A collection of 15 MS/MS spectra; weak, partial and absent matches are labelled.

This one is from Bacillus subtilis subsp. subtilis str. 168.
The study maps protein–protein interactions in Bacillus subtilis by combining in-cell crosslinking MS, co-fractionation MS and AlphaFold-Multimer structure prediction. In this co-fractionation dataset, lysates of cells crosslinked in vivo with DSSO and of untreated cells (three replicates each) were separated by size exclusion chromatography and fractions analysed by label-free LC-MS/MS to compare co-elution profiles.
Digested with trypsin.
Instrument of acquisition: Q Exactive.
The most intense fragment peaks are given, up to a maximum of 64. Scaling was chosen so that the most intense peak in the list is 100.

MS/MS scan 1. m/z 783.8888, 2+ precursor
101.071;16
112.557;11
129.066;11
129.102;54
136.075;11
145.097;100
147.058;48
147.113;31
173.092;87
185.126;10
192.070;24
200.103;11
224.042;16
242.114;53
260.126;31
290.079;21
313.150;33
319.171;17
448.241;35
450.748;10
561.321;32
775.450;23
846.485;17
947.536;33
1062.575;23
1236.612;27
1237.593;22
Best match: TASAC[+71.0371]DTATIITAEK (confidence 90%)
Protein's organism: Bacillus subtilis
Annotation: 129.102: y1-H2O, 145.097: a2, 147.113: y1, 173.092: b2, 242.114: b3-H2O, 260.126: b3, 290.079: C[+71.0371]D internal, 313.150: b4-H2O, 448.241: y4, 561.321: y5, 775.450: y7, 846.485: y8, 947.536: y9, 1062.575: y10, 1236.612: y11

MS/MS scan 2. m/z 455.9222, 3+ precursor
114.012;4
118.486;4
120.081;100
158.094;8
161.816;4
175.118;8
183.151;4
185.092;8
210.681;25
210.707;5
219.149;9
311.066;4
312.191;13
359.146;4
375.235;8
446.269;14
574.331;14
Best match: FVSPLTFQALSR (confidence 90%)
Cleavages seen: 4 of 11
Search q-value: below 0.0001
Protein's organism: Bacillus subtilis
Annotation: 120.081: Imm-F, 158.094: y1-NH3, 175.118: y1, 185.092: SP internal, 219.149: a2, 312.191: PLT internal, 375.235: y3, 446.269: y4, 574.331: y5

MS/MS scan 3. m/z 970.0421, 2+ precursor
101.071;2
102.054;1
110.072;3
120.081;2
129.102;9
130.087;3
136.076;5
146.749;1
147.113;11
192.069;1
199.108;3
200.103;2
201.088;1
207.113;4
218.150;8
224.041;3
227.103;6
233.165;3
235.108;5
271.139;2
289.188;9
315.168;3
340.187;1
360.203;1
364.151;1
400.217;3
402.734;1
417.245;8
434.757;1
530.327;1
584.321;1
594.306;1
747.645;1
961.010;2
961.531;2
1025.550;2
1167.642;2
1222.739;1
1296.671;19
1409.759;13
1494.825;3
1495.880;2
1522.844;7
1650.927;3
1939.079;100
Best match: GSGLIC[+71.0371]RPAVAAELIQAAK (confidence 90%)
Protein's organism: Bacillus subtilis
Annotation: 101.071: Imm-Q, 102.054: Imm-E, 129.102: y1-H2O, 130.087: y1-NH3, 147.113: y1, 218.150: y2, 271.139: QAA internal, 289.188: y3, 315.168: b4, 400.217: y4-NH3, 417.245: y4, 530.327: y5, 584.321: b12++, 961.531: p-NH3++, 1025.550: b10, 1167.642: b12, 1296.671: b13, 1409.759: b14, 1494.825: y14-NH3, 1522.844: b15, 1650.927: b16, 1939.079: p

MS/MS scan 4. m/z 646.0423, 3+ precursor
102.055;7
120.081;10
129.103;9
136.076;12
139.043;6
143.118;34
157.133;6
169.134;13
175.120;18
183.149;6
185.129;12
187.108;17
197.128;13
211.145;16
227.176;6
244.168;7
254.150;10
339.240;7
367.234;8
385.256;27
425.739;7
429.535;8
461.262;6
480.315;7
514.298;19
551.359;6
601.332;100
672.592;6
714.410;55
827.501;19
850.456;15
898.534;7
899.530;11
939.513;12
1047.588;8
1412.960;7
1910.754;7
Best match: GIPVGLLASETALISEPLR (confidence 90%)
Cleavages seen: 8 of 18
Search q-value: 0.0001
Protein's organism: Bacillus subtilis
Annotation: 102.055: Imm-E, 143.118: a2, 157.133: LA-CO internal, 169.134: PV-CO internal, 175.120: y1, 183.149: IP-CO internal, 185.129: LA internal, 197.128: PV internal, 211.145: IP internal, 227.176: LL internal, 254.150: PVG internal, 339.240: a4, 367.234: b4, 385.256: y3, 480.315: PVGLL internal, 514.298: y4, 551.359: PVGLLA internal, 601.332: y5, 714.410: y6, 827.501: y7, 898.534: y8

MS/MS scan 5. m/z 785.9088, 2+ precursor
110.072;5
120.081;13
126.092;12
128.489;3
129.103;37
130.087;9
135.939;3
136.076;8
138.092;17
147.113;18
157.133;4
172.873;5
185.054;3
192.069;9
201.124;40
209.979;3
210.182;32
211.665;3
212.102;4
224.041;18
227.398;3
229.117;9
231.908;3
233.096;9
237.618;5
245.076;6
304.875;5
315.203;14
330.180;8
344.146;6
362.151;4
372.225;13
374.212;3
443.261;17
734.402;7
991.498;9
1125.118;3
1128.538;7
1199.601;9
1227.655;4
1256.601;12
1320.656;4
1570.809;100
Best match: DIDEATDRVIAGPAK (confidence 90%)
Cleavages seen: 6 of 14
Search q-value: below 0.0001
Protein's organism: Bacillus subtilis
Annotation: 129.103: y1-H2O, 130.087: y1-NH3, 147.113: y1, 201.124: a2, 229.117: b2, 315.203: y3, 344.146: b3, 372.225: y4, 443.261: y5, 1128.538: b10, 1199.601: b11, 1227.655: y12, 1256.601: b12, 1570.809: p

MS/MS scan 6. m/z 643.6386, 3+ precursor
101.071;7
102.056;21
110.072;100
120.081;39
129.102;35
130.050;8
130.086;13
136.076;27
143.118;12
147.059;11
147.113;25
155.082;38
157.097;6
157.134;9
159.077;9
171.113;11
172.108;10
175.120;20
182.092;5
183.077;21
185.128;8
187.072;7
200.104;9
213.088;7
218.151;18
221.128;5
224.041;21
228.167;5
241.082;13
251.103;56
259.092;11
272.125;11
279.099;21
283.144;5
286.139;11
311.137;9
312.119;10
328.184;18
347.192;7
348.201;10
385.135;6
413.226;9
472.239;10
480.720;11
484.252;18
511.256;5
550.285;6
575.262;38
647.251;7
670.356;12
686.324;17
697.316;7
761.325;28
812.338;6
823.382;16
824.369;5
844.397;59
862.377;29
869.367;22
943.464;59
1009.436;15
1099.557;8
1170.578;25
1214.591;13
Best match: QAEESGLDGVVC[+71.0371]SVHEAK (confidence 90%)
Protein's organism: Bacillus subtilis
Annotation: 101.071: a1, 102.056: Imm-E, 110.072: Imm-H, 129.102: y1-H2O, 130.086: y1-NH3, 143.118: GL-CO internal, 147.113: y1, 157.097: GV internal, 171.113: GL internal, 172.108: a2, 182.092: b2-H2O, 183.077: b2-NH3, 200.104: b2, 218.151: y2, 241.082: EE-H2O internal, 259.092: EE internal, 272.125: DGV internal, 286.139: GLD internal, 311.137: b3-H2O, 312.119: b3-NH3, 347.192: y3, 472.239: y8++, 484.252: y4, 550.285: y10++, 670.356: y6, 697.316: b7-H2O, 812.338: b8-H2O, 844.397: y7, 869.367: b9-H2O, 943.464: y8, 1099.557: y10, 1214.591: y11

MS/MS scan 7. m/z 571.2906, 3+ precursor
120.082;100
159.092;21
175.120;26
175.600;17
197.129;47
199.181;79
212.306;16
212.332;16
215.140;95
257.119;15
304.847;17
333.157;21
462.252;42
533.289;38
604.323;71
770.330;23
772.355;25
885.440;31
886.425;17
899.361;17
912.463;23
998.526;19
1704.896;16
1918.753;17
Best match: FNAIGSGFSGGLAALC[+71.0371]R (confidence 90%)
Protein's organism: Bacillus subtilis
Annotation: 120.082: Imm-F, 175.120: y1, 333.157: b3, 462.252: y3, 533.289: y4, 604.323: y5

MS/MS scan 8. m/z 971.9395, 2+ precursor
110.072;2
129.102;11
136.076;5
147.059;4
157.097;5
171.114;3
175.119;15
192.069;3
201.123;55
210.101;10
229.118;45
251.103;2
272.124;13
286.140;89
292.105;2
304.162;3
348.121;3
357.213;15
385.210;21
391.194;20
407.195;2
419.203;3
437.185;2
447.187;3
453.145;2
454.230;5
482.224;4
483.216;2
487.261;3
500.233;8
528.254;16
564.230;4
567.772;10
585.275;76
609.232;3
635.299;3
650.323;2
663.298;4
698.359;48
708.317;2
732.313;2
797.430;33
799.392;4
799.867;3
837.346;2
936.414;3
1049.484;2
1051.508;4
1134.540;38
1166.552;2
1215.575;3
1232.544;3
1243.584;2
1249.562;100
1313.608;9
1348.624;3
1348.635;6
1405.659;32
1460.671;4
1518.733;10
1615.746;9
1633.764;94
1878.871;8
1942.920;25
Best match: TPM[Oxidation]HFFDSSNLYTPNR (confidence 90%)
Cleavages seen: 7 of 15
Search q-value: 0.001
Protein's organism: Bacillus subtilis
Annotation: 110.072: Imm-H, 136.076: Imm-Y, 171.114: a2, 175.119: y1, 419.203: b4-CH4SO, 487.261: y4, 650.323: y5, 1051.508: y9, 1166.552: y10, 1313.608: y11, 1460.671: y12

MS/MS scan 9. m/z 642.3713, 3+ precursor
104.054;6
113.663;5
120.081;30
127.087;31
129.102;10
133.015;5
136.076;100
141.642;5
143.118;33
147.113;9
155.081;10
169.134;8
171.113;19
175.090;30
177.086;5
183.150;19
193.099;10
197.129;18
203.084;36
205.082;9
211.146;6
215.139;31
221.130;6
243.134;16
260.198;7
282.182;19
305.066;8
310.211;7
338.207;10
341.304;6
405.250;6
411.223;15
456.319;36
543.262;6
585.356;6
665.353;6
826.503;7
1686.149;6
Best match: ELLLTFDGPIQIEPVLK (confidence 90%)
Cleavages seen: 6 of 16
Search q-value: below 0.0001
Protein's organism: Bacillus subtilis
Annotation: 120.081: Imm-F, 129.102: y1-H2O, 147.113: y1, 215.139: a2, 243.134: b2, 260.198: y2, 310.211: PVL internal, 338.207: b3-H2O, 456.319: y4, 585.356: y5, 826.503: y7

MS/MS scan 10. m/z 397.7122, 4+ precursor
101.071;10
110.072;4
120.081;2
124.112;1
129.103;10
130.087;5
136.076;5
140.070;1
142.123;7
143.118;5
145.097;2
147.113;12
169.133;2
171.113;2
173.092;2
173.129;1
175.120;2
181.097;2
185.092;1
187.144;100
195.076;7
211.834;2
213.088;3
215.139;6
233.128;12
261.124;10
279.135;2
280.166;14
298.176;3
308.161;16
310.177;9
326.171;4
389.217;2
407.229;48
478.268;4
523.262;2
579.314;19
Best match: KM[Oxidation]GLLVMAYGTPYK (confidence 55%); alternatively KMGLLVM[Oxidation]AYGTPYK (confidence 35%)
Protein's organism: Bacillus subtilis
Annotation, assuming the first: 129.103: y1-H2O, 130.087: y1-NH3, 136.076: Imm-Y, 147.113: y1, 280.166: b5++, 310.177: y2, 389.217: y3-H2O, 407.229: y3

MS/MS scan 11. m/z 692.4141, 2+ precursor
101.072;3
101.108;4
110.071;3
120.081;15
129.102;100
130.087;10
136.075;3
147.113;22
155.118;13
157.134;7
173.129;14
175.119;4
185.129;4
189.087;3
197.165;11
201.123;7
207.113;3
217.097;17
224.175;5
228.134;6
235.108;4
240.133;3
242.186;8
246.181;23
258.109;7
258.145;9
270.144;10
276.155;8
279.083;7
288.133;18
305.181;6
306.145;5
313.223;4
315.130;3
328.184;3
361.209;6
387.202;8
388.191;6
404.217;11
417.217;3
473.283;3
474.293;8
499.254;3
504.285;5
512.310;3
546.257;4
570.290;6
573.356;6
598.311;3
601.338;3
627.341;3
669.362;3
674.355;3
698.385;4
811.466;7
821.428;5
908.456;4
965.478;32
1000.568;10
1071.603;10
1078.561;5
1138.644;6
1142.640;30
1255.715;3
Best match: KIAAGADAIVLDVK (confidence 99%)
Cleavages seen: 11 of 13
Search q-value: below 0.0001
Protein's organism: Bacillus subtilis
Annotation: 101.108: a1, 129.102: y1-H2O, 130.087: y1-NH3, 147.113: y1, 224.175: b2-H2O, 242.186: b2, 246.181: y2, 258.109: ADA internal, 313.223: b3, 315.130: AGAD internal, 328.184: VLD internal, 361.209: y3, 474.293: y4, 573.356: y5, 627.341: b7, 698.385: b8, 811.466: b9, 1000.568: y10, 1071.603: y11, 1138.644: b12, 1142.640: y12, 1255.715: y13

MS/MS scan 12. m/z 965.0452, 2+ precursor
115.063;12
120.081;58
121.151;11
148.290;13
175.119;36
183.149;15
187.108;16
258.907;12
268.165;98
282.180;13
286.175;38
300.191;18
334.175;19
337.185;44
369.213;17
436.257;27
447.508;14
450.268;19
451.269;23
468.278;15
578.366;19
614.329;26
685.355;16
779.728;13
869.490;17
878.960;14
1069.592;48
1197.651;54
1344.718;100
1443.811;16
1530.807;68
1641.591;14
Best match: VSVLSVFQSLLAAYLYR (confidence 99%)
Cleavages seen: 12 of 16
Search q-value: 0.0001
Protein's organism: Bacillus subtilis
Annotation: 120.081: Imm-F, 175.119: y1, 187.108: b2, 268.165: b3-H2O, 282.180: SVL-H2O internal, 286.175: b3, 300.191: SVL internal, 334.175: SVF internal, 451.269: y3, 468.278: b5-H2O, 614.329: y4, 685.355: y5, 869.490: y7, 1069.592: y9, 1197.651: y10, 1344.718: y11, 1443.811: y12, 1530.807: y13

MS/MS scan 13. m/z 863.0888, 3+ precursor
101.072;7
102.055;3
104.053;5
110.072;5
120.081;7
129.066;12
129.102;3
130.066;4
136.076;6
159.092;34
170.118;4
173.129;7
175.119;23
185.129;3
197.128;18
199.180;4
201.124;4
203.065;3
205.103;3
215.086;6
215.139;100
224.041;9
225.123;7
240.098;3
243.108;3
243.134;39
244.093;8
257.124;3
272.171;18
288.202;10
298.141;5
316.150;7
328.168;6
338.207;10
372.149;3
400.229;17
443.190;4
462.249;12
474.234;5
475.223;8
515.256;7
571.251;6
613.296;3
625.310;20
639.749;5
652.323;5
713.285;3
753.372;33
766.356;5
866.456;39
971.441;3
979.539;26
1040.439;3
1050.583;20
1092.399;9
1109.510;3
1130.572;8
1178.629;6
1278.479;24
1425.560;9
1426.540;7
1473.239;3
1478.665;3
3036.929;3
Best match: MTLEYSEIAAGDQQALLQYC[+71.0371]IR (confidence 90%)
Protein's organism: Bacillus subtilis
Annotation: 101.072: Imm-Q, 102.055: Imm-E, 104.053: Imm-M, 136.076: Imm-Y, 175.119: y1, 205.103: a2, 215.086: b2-H2O, 244.093: AGD internal, 288.202: y2, 328.168: b3-H2O, 372.149: DQQ internal, 443.190: DQQA internal, 462.249: y3, 475.223: b4, 625.310: y4, 753.372: y5, 866.456: y6, 979.539: y7, 1050.583: y8, 1109.510: b10, 1178.629: y9

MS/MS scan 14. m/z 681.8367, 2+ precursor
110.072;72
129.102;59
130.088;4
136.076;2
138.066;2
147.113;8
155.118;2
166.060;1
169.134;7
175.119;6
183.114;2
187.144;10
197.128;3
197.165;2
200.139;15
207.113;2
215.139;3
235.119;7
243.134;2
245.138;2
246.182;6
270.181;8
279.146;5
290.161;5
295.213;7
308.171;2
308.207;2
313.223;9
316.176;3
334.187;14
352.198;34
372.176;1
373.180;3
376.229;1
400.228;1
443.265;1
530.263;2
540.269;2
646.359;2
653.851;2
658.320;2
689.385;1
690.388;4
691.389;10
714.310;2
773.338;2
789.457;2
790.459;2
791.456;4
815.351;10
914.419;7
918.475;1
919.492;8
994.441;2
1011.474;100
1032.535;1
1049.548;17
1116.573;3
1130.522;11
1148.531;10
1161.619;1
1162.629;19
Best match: TIHPVTC[+71.0371]YAMR (confidence 90%)
Protein's organism: Bacillus subtilis
Annotation: 110.072: Imm-H, 136.076: Imm-Y, 175.119: y1, 187.144: a2, 197.128: b2-H2O, 215.139: b2, 235.119: HP internal, 316.176: b6-H2O++, 334.187: b3-H2O, 352.198: b3, 714.310: y5, 815.351: y6, 914.419: y7, 994.441: y8-NH3, 1011.474: y8, 1130.522: y9-H2O, 1148.531: y9

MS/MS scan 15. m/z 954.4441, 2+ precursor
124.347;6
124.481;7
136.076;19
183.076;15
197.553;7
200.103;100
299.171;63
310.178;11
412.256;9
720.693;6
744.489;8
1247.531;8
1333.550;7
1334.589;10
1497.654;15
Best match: AQVLYSC[+71.0371]IDESNGFYK (confidence 90%)
Protein's organism: Bacillus subtilis
Annotation: 136.076: Imm-Y, 183.076: b2-NH3, 200.103: b2, 299.171: b3, 310.178: y2, 412.256: b4